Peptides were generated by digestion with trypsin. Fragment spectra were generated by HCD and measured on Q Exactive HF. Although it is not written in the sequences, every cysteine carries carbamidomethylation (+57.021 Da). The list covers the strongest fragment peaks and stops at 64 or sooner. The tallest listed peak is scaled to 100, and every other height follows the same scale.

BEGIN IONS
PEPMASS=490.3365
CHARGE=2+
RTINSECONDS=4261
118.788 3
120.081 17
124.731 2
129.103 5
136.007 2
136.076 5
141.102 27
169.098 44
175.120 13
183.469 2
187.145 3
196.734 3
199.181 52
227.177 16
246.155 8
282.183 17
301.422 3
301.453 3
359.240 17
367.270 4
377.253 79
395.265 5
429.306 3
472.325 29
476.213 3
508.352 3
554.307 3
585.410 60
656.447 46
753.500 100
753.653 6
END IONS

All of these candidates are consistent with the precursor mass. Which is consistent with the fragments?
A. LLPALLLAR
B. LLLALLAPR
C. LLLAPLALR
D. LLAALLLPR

A

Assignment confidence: 99%
Peak annotations: int(PA-CO) 141.102 | int(PA) 169.098 | y1 175.120 | a2 199.181 | b2 227.177 | y2 246.155 | int(LPA) 282.183 | y3 359.240 | a4 367.270 | y7^2 377.253 | b4 395.265 | y4 472.325 | b5 508.352 | y5 585.410 | y6 656.447 | y7 753.500